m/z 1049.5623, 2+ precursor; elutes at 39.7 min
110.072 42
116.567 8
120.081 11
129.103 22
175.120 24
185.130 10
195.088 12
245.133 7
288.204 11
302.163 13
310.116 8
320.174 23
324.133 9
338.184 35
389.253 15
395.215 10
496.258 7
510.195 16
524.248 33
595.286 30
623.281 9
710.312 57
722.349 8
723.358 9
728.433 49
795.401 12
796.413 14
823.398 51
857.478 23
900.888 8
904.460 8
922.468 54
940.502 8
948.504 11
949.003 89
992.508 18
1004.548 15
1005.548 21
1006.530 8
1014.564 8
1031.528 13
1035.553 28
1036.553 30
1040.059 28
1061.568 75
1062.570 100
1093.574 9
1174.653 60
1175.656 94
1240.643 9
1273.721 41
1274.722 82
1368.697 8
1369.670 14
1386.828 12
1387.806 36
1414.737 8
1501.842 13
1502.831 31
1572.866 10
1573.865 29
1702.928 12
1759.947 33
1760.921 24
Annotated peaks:
mz,ion
175.120,y1
185.130,b2
288.204,y2
948.504,y19-H2O^2
1014.564,y10
1368.697,b15
1414.737,y14
Proposed sequence: ALIESGLGEDVAGVGLEAELR
Confidence in the match: 0.90
Modified residues: none
Formula: C90H152N24O33
Calculated monoisotopic mass: 2097.0954 Da
Bond coverage: 6 of 20
Protein: Peptidase, M16 family (DVU_0941, Q72DI8)
Location: 313-333
Looks chimeric with: LSHGEADIVLGFEPLETLR, charge 2, m/z 1048.56; its peaks: b3 338.184, y3 389.253, b5 524.248, b6 595.286, b7 710.312, y6 728.433, b8 823.398, y7 857.478, b9 922.468, y8 1004.548, b10 1035.553, y9 1061.568, y10 1174.653, y11 1273.721, y13 1501.842, y14 1572.866

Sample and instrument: The study's record names Nitratidesulfovibrio vulgaris str. Hildenborough and Methanococcus maripaludis S2. Proteins were digested with trypsin. These are HCD spectra acquired on Orbitrap Exploris 480.